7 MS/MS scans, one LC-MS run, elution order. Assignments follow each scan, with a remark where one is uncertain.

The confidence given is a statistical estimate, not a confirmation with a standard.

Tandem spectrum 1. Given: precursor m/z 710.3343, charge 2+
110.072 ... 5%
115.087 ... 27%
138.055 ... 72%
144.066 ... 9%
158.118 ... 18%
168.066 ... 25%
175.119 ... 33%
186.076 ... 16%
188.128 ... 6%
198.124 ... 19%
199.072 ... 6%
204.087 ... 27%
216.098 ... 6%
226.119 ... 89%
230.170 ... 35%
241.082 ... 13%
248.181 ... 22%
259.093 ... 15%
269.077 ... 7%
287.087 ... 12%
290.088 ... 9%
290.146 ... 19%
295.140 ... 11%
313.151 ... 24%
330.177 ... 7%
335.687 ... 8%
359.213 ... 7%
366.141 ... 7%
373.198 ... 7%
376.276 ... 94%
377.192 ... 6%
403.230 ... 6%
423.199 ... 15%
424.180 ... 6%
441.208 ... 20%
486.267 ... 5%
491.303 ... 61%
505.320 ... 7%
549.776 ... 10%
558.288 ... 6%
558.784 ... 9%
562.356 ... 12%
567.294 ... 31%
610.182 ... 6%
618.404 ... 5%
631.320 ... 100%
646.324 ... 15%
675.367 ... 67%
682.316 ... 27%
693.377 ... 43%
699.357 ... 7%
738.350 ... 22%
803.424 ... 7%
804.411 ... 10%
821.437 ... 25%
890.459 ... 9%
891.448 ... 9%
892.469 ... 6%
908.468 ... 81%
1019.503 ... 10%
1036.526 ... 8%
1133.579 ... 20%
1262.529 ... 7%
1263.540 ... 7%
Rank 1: (tmt)-EYTDGSFTN(deam)R (0.60)
Peak assignments:
110.072 ... 5% <n/a>
115.087 ... 27% <n/a>
138.055 ... 72% <n/a>
144.066 ... 9% <n/a>
158.118 ... 18% <n/a>
168.066 ... 25% <n/a>
175.119 ... 33% <y(1)>
186.076 ... 16% <n/a>
188.128 ... 6% <n/a>
198.124 ... 19% <n/a>
199.072 ... 6% <n/a>
204.087 ... 27% <n/a>
216.098 ... 6% <n/a>
226.119 ... 89% <n/a>
230.170 ... 35% <whole tag>
241.082 ... 13% <n/a>
248.181 ... 22% <n/a>
259.093 ... 15% <n/a>
269.077 ... 7% <n/a>
287.087 ... 12% <n/a>
290.088 ... 9% <n/a>
290.146 ... 19% <y(2)>
295.140 ... 11% <n/a>
313.151 ... 24% <y(5)++>
330.177 ... 7% <n/a>
335.687 ... 8% <n/a>
359.213 ... 7% <b(1)>
366.141 ... 7% <n/a>
373.198 ... 7% <n/a>
376.276 ... 94% <n/a>
377.192 ... 6% <n/a>
403.230 ... 6% <n/a>
423.199 ... 15% <n/a>
424.180 ... 6% <n/a>
441.208 ... 20% <n/a>
486.267 ... 5% <n/a>
491.303 ... 61% <n/a>
505.320 ... 7% <n/a>
549.776 ... 10% <n/a>
558.288 ... 6% <n/a>
558.784 ... 9% <n/a>
562.356 ... 12% <n/a>
567.294 ... 31% <n/a>
610.182 ... 6% <n/a>
618.404 ... 5% <n/a>
631.320 ... 100% <n/a>
646.324 ... 15% <n/a>
675.367 ... 67% <n/a>
682.316 ... 27% <y(6)>
693.377 ... 43% <n/a>
699.357 ... 7% <n/a>
738.350 ... 22% <b(4)>
803.424 ... 7% <n/a>
804.411 ... 10% <n/a>
821.437 ... 25% <n/a>
890.459 ... 9% <n/a>
891.448 ... 9% <n/a>
892.469 ... 6% <n/a>
908.468 ... 81% <n/a>
1019.503 ... 10% <n/a>
1036.526 ... 8% <n/a>
1133.579 ... 20% <n/a>
1262.529 ... 7% <n/a>
1263.540 ... 7% <n/a>

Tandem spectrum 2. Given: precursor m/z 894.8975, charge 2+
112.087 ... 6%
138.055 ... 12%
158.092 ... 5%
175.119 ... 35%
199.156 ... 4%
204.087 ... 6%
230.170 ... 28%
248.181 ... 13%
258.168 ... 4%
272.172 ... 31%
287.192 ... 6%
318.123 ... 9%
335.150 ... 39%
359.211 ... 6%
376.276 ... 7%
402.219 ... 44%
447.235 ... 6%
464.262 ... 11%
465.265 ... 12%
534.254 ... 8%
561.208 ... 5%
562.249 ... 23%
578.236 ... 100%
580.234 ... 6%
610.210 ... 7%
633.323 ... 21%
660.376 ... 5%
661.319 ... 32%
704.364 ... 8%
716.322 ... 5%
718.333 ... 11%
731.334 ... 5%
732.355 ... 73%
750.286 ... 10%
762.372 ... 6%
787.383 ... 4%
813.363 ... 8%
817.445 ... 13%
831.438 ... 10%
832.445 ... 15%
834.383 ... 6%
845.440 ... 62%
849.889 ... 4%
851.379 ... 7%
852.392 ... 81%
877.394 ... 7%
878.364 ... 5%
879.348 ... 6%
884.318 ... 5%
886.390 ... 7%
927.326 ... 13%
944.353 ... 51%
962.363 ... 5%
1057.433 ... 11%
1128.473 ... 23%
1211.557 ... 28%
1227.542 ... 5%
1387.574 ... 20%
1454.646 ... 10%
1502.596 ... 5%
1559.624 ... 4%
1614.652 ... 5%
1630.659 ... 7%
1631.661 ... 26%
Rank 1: (tmt)-GDC(cam)VALPN(-nh3)GDGGEC(cam)R (0.75)
Peak assignments:
112.087 ... 6% <Imm-R-NH3>
138.055 ... 12% <n/a>
158.092 ... 5% <y(1)-NH3>
175.119 ... 35% <y(1)>
199.156 ... 4% <n/a>
204.087 ... 6% <n/a>
230.170 ... 28% <whole tag>
248.181 ... 13% <n/a>
258.168 ... 4% <n/a>
272.172 ... 31% <n/a>
287.192 ... 6% <b(1)>
318.123 ... 9% <y(2)-NH3>
335.150 ... 39% <y(2)>
359.211 ... 6% <n/a>
376.276 ... 7% <n/a>
402.219 ... 44% <b(2)>
447.235 ... 6% <n/a>
464.262 ... 11% <n/a>
465.265 ... 12% <n/a>
534.254 ... 8% <a(3)>
561.208 ... 5% <y(5)-NH3>
562.249 ... 23% <b(3)>
578.236 ... 100% <y(5)>
580.234 ... 6% <n/a>
610.210 ... 7% <n/a>
633.323 ... 21% <a(4)>
660.376 ... 5% <n/a>
661.319 ... 32% <b(4)>
704.364 ... 8% <a(5)>
716.322 ... 5% <n/a>
718.333 ... 11% <n/a>
731.334 ... 5% <n/a>
732.355 ... 73% <b(5)>
750.286 ... 10% <y(7)>
762.372 ... 6% <n/a>
787.383 ... 4% <n/a>
813.363 ... 8% <n/a>
817.445 ... 13% <a(6)>
831.438 ... 10% <n/a>
832.445 ... 15% <n/a>
834.383 ... 6% <n/a>
845.440 ... 62% <b(6)>
849.889 ... 4% <n/a>
851.379 ... 7% <n/a>
852.392 ... 81% <n/a>
877.394 ... 7% <n/a>
878.364 ... 5% <n/a>
879.348 ... 6% <n/a>
884.318 ... 5% <n/a>
886.390 ... 7% <precursor-NH3++>
927.326 ... 13% <y(9)-NH3>
944.353 ... 51% <y(9)>
962.363 ... 5% <n/a>
1057.433 ... 11% <y(10)>
1128.473 ... 23% <y(11)>
1211.557 ... 28% <b(10)>
1227.542 ... 5% <y(12)>
1387.574 ... 20% <y(13)>
1454.646 ... 10% <b(13)>
1502.596 ... 5% <y(14)>
1559.624 ... 4% <n/a>
1614.652 ... 5% <n/a>
1630.659 ... 7% <n/a>
1631.661 ... 26% <n/a>

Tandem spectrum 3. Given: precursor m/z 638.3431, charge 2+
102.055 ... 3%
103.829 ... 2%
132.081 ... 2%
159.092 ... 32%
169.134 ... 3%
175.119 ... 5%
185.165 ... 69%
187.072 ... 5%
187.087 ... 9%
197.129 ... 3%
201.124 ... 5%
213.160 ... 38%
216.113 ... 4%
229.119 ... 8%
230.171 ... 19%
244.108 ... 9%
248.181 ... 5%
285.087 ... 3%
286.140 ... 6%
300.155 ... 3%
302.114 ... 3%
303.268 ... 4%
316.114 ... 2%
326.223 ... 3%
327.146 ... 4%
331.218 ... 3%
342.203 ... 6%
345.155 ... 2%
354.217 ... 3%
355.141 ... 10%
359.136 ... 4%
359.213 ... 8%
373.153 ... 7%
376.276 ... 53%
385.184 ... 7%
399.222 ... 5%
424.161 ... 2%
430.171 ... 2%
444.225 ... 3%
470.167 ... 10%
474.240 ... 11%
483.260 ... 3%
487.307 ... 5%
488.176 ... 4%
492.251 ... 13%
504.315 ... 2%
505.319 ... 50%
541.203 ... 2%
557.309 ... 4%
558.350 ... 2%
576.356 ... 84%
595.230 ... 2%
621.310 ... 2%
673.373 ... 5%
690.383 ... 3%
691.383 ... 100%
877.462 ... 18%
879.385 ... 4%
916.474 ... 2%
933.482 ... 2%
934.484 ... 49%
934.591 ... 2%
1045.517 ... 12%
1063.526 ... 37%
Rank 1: IVEGWDAEK(tmt) (0.99)
Peak assignments:
102.055 ... 3% <Imm-E>
103.829 ... 2% <n/a>
132.081 ... 2% <n/a>
159.092 ... 32% <Imm-W>
169.134 ... 3% <n/a>
175.119 ... 5% <n/a>
185.165 ... 69% <a(2)>
187.072 ... 5% <internal EG>
187.087 ... 9% <n/a>
197.129 ... 3% <n/a>
201.124 ... 5% <internal VE-CO>
213.160 ... 38% <b(2)>
216.113 ... 4% <internal GW-CO>
229.119 ... 8% <internal VE>
230.171 ... 19% <whole tag>
244.108 ... 9% <internal GW>
248.181 ... 5% <n/a>
285.087 ... 3% <n/a>
286.140 ... 6% <internal VEG>
300.155 ... 3% <n/a>
302.114 ... 3% <internal WD>
303.268 ... 4% <n/a>
316.114 ... 2% <internal DAE>
326.223 ... 3% <n/a>
327.146 ... 4% <n/a>
331.218 ... 3% <n/a>
342.203 ... 6% <b(3)>
345.155 ... 2% <n/a>
354.217 ... 3% <n/a>
355.141 ... 10% <internal EGW-H2O>
359.136 ... 4% <internal GWD>
359.213 ... 8% <n/a>
373.153 ... 7% <internal EGW>
376.276 ... 53% <y(1)>
385.184 ... 7% <n/a>
399.222 ... 5% <b(4)>
424.161 ... 2% <n/a>
430.171 ... 2% <internal GWDA>
444.225 ... 3% <n/a>
470.167 ... 10% <n/a>
474.240 ... 11% <n/a>
483.260 ... 3% <n/a>
487.307 ... 5% <y(2)-H2O>
488.176 ... 4% <internal EGWD>
492.251 ... 13% <n/a>
504.315 ... 2% <n/a>
505.319 ... 50% <y(2)>
541.203 ... 2% <n/a>
557.309 ... 4% <n/a>
558.350 ... 2% <y(3)-H2O>
576.356 ... 84% <y(3)>
595.230 ... 2% <n/a>
621.310 ... 2% <n/a>
673.373 ... 5% <y(4)-H2O>
690.383 ... 3% <n/a>
691.383 ... 100% <y(4)>
877.462 ... 18% <y(5)>
879.385 ... 4% <n/a>
916.474 ... 2% <y(6)-H2O>
933.482 ... 2% <n/a>
934.484 ... 49% <y(6)>
934.591 ... 2% <n/a>
1045.517 ... 12% <y(7)-H2O>
1063.526 ... 37% <y(7)>

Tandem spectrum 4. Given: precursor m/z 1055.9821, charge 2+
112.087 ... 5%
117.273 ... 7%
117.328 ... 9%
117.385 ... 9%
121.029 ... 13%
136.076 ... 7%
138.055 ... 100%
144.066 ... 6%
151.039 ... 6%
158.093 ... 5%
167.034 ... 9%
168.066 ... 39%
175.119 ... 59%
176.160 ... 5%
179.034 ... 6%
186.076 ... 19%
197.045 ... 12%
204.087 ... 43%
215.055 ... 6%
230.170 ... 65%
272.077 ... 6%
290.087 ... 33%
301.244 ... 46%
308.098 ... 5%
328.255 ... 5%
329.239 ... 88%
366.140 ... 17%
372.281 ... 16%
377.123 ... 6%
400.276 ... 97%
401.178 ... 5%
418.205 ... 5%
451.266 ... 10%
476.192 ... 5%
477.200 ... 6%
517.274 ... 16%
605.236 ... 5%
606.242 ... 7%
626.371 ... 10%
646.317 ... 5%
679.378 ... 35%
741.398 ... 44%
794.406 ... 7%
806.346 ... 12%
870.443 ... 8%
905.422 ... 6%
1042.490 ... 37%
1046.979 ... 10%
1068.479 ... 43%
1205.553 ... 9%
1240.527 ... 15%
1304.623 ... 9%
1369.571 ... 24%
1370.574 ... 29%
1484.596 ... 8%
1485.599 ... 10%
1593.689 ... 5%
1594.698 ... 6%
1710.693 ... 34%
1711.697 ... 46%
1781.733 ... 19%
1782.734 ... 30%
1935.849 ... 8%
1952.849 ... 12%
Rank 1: (tmt)-VAPEDEGDYVC(cam)EVQDR picked at isotope +1 (0.99)
Peak assignments:
112.087 ... 5% <Imm-R-NH3>
117.273 ... 7% <n/a>
117.328 ... 9% <n/a>
117.385 ... 9% <n/a>
121.029 ... 13% <n/a>
136.076 ... 7% <Imm-Y>
138.055 ... 100% <n/a>
144.066 ... 6% <n/a>
151.039 ... 6% <n/a>
158.093 ... 5% <y(1)-NH3>
167.034 ... 9% <n/a>
168.066 ... 39% <n/a>
175.119 ... 59% <y(1)>
176.160 ... 5% <n/a>
179.034 ... 6% <n/a>
186.076 ... 19% <n/a>
197.045 ... 12% <n/a>
204.087 ... 43% <n/a>
215.055 ... 6% <n/a>
230.170 ... 65% <whole tag>
272.077 ... 6% <n/a>
290.087 ... 33% <n/a>
301.244 ... 46% <a(1)>
308.098 ... 5% <n/a>
328.255 ... 5% <n/a>
329.239 ... 88% <b(1)>
366.140 ... 17% <n/a>
372.281 ... 16% <a(2)>
377.123 ... 6% <n/a>
400.276 ... 97% <b(2)>
401.178 ... 5% <y(3)-NH3>
418.205 ... 5% <y(3)>
451.266 ... 10% <n/a>
476.192 ... 5% <n/a>
477.200 ... 6% <n/a>
517.274 ... 16% <y(4)>
605.236 ... 5% <n/a>
606.242 ... 7% <n/a>
626.371 ... 10% <b(4)>
646.317 ... 5% <y(5)>
679.378 ... 35% <n/a>
741.398 ... 44% <b(5)>
794.406 ... 7% <n/a>
806.346 ... 12% <y(6)>
870.443 ... 8% <b(6)>
905.422 ... 6% <y(7)>
1042.490 ... 37% <b(8)>
1046.979 ... 10% <precursor-NH3++>
1068.479 ... 43% <y(8)>
1205.553 ... 9% <b(9)>
1240.527 ... 15% <y(10)>
1304.623 ... 9% <b(10)>
1369.571 ... 24% <y(11)>
1370.574 ... 29% <y(11) iso1>
1484.596 ... 8% <y(12)>
1485.599 ... 10% <y(12) iso1>
1593.689 ... 5% <b(12)>
1594.698 ... 6% <b(12) iso1>
1710.693 ... 34% <y(14)>
1711.697 ... 46% <y(14) iso1>
1781.733 ... 19% <y(15)>
1782.734 ... 30% <y(15) iso1>
1935.849 ... 8% <b(15)>
1952.849 ... 12% <n/a>

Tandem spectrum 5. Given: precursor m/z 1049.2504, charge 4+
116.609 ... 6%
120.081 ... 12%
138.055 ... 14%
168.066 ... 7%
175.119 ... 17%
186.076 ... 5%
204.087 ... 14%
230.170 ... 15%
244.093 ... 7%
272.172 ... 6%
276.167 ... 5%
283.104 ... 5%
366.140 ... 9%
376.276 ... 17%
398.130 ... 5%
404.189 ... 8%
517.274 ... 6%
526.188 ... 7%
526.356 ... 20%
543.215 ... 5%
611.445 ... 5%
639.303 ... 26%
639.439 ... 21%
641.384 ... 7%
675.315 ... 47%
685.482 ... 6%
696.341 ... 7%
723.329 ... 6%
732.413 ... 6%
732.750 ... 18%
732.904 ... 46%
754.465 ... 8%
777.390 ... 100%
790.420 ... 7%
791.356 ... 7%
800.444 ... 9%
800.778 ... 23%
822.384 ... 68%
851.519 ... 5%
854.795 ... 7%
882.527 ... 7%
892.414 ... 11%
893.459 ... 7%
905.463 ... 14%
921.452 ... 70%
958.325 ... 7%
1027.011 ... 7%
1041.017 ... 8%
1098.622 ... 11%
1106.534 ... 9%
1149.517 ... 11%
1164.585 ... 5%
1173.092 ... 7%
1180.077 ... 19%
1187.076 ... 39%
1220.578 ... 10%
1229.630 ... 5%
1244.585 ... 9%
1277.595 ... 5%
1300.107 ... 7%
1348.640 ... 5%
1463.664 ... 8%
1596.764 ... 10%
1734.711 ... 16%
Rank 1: (tmt)-ENSDFVQGNGADLQDPAK(tmt)IPDEEDQEDPYLNDR picked at isotope +2 (0.99)
Peak assignments:
116.609 ... 6% <n/a>
120.081 ... 12% <Imm-F>
138.055 ... 14% <n/a>
168.066 ... 7% <n/a>
175.119 ... 17% <y(1)>
186.076 ... 5% <n/a>
204.087 ... 14% <n/a>
230.170 ... 15% <whole tag>
244.093 ... 7% <internal QD>
272.172 ... 6% <n/a>
276.167 ... 5% <n/a>
283.104 ... 5% <n/a>
366.140 ... 9% <n/a>
376.276 ... 17% <n/a>
398.130 ... 5% <n/a>
404.189 ... 8% <y(3)>
517.274 ... 6% <y(4)>
526.188 ... 7% <n/a>
526.356 ... 20% <internal PAK(tmt)>
543.215 ... 5% <n/a>
611.445 ... 5% <n/a>
639.303 ... 26% <n/a>
639.439 ... 21% <internal PAK(tmt)I>
641.384 ... 7% <internal DPAK(tmt)>
675.315 ... 47% <b(4)>
685.482 ... 6% <n/a>
696.341 ... 7% <n/a>
723.329 ... 6% <n/a>
732.413 ... 6% <n/a>
732.750 ... 18% <n/a>
732.904 ... 46% <n/a>
754.465 ... 8% <n/a>
777.390 ... 100% <y(6)>
790.420 ... 7% <n/a>
791.356 ... 7% <n/a>
800.444 ... 9% <n/a>
800.778 ... 23% <n/a>
822.384 ... 68% <b(5)>
851.519 ... 5% <internal PAK(tmt)IPD>
854.795 ... 7% <n/a>
882.527 ... 7% <n/a>
892.414 ... 11% <y(7)>
893.459 ... 7% <a(6)>
905.463 ... 14% <n/a>
921.452 ... 70% <b(6)>
958.325 ... 7% <n/a>
1027.011 ... 7% <n/a>
1041.017 ... 8% <n/a>
1098.622 ... 11% <n/a>
1106.534 ... 9% <b(8)>
1149.517 ... 11% <y(9)>
1164.585 ... 5% <b(18)-NH3++>
1173.092 ... 7% <b(18)++>
1180.077 ... 19% <n/a>
1187.076 ... 39% <y(18)++>
1220.578 ... 10% <b(9)>
1229.630 ... 5% <b(19)++>
1244.585 ... 9% <y(19)++>
1277.595 ... 5% <b(10)>
1300.107 ... 7% <y(20)-NH3++>
1348.640 ... 5% <b(11)>
1463.664 ... 8% <b(12)>
1596.764 ... 10% <n/a>
1734.711 ... 16% <y(14)>

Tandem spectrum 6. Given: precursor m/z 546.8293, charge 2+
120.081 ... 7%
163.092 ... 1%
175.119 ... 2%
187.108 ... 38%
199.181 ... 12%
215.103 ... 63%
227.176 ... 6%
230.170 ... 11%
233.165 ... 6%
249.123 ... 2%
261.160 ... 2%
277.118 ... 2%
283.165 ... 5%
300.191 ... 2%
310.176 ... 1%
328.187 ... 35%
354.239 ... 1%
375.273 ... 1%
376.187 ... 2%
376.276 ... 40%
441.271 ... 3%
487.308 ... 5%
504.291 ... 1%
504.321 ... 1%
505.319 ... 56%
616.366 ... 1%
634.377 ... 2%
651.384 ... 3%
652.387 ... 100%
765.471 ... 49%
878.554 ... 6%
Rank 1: DVILFEK(tmt) (0.99)
Peak assignments:
120.081 ... 7% <Imm-F>
163.092 ... 1% <n/a>
175.119 ... 2% <n/a>
187.108 ... 38% <a(2)>
199.181 ... 12% <internal IL-CO>
215.103 ... 63% <b(2)>
227.176 ... 6% <internal IL>
230.170 ... 11% <whole tag>
233.165 ... 6% <internal LF-CO>
249.123 ... 2% <internal FE-CO>
261.160 ... 2% <internal LF>
277.118 ... 2% <internal FE>
283.165 ... 5% <n/a>
300.191 ... 2% <a(3)>
310.176 ... 1% <b(3)-H2O>
328.187 ... 35% <b(3)>
354.239 ... 1% <n/a>
375.273 ... 1% <n/a>
376.187 ... 2% <n/a>
376.276 ... 40% <y(1)>
441.271 ... 3% <b(4)>
487.308 ... 5% <y(2)-H2O>
504.291 ... 1% <n/a>
504.321 ... 1% <n/a>
505.319 ... 56% <y(2)>
616.366 ... 1% <n/a>
634.377 ... 2% <y(3)-H2O>
651.384 ... 3% <n/a>
652.387 ... 100% <y(3)>
765.471 ... 49% <y(4)>
878.554 ... 6% <y(5)>

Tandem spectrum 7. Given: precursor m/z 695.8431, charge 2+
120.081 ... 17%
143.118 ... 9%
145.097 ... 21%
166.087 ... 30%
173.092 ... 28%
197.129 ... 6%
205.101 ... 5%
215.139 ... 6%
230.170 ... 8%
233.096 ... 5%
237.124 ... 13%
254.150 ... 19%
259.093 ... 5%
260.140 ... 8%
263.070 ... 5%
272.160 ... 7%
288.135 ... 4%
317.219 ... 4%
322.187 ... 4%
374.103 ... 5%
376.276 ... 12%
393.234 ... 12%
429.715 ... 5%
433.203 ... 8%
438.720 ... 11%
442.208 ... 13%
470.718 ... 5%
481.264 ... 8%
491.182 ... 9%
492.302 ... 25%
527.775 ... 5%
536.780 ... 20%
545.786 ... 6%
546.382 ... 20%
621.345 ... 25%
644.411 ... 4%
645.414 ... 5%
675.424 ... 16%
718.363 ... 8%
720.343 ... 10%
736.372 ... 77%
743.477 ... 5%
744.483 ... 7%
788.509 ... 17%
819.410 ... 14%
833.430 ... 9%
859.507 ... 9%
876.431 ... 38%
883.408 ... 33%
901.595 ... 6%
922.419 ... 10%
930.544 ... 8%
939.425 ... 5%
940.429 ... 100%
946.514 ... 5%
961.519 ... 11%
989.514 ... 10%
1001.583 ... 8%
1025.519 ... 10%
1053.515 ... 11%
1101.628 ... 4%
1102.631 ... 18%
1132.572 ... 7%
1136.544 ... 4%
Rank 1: (tmt)-YVEDM(ox)GLTAF (0.99)
Peak assignments:
120.081 ... 17% <Imm-F>
143.118 ... 9% <n/a>
145.097 ... 21% <internal TA-CO>
166.087 ... 30% <y(1)>
173.092 ... 28% <internal TA>
197.129 ... 6% <internal LT-H2O>
205.101 ... 5% <n/a>
215.139 ... 6% <internal LT>
230.170 ... 8% <whole tag>
233.096 ... 5% <n/a>
237.124 ... 13% <y(2)>
254.150 ... 19% <internal GLT-H2O>
259.093 ... 5% <n/a>
260.140 ... 8% <n/a>
263.070 ... 5% <internal DM(ox)>
272.160 ... 7% <internal GLT>
288.135 ... 4% <n/a>
317.219 ... 4% <n/a>
322.187 ... 4% <n/a>
374.103 ... 5% <n/a>
376.276 ... 12% <n/a>
393.234 ... 12% <b(1)>
429.715 ... 5% <n/a>
433.203 ... 8% <n/a>
438.720 ... 11% <n/a>
442.208 ... 13% <n/a>
470.718 ... 5% <n/a>
481.264 ... 8% <n/a>
491.182 ... 9% <internal VEDM(ox)>
492.302 ... 25% <b(2)>
527.775 ... 5% <n/a>
536.780 ... 20% <n/a>
545.786 ... 6% <n/a>
546.382 ... 20% <n/a>
621.345 ... 25% <b(3)>
644.411 ... 4% <n/a>
645.414 ... 5% <n/a>
675.424 ... 16% <n/a>
718.363 ... 8% <b(4)-H2O>
720.343 ... 10% <n/a>
736.372 ... 77% <b(4)>
743.477 ... 5% <n/a>
744.483 ... 7% <n/a>
788.509 ... 17% <n/a>
819.410 ... 14% <b(5)-CH4SO>
833.430 ... 9% <n/a>
859.507 ... 9% <n/a>
876.431 ... 38% <b(6)-CH4SO>
883.408 ... 33% <b(5)>
901.595 ... 6% <n/a>
922.419 ... 10% <b(6)-H2O>
930.544 ... 8% <n/a>
939.425 ... 5% <n/a>
940.429 ... 100% <b(6)>
946.514 ... 5% <n/a>
961.519 ... 11% <n/a>
989.514 ... 10% <b(7)-CH4SO>
1001.583 ... 8% <n/a>
1025.519 ... 10% <a(7)>
1053.515 ... 11% <b(7)>
1101.628 ... 4% <n/a>
1102.631 ... 18% <n/a>
1132.572 ... 7% <n/a>
1136.544 ... 4% <b(8)-H2O>

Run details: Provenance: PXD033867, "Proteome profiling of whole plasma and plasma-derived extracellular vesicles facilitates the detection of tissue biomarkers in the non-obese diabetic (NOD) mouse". This sample is of Mus musculus origin. Experimental condition: strain: NOD; fraction: HiRIEF fraction 01. Protease for the digest: trypsin. Spectra were acquired by HCD fragmentation; the instrument was Q Exactive HF.